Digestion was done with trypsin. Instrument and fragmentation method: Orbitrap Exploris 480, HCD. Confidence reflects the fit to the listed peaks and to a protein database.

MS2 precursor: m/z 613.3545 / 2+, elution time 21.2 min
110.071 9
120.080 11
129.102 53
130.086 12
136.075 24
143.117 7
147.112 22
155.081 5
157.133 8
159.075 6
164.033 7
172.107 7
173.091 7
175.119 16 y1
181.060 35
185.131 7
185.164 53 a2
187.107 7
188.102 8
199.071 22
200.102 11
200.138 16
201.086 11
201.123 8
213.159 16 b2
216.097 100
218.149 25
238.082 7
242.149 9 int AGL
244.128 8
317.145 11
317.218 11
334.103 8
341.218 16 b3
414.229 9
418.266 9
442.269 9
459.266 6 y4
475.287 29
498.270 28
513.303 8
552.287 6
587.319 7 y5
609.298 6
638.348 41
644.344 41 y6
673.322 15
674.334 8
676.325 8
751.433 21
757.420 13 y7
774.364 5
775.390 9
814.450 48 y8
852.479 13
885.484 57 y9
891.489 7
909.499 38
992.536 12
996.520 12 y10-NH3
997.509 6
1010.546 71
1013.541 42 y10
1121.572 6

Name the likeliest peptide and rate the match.
#1 VIQAGLGQNVAR, probability 0.99

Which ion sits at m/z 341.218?
The ion b3 accounts for m/z 341.218: the first 3 residues (VIQ), charge 1+.

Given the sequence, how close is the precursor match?
+0.5 ppm, based on a calculated m/z of 613.3542.

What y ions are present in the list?
y1, y4, y5, y6, y7, y8, y9 and y10.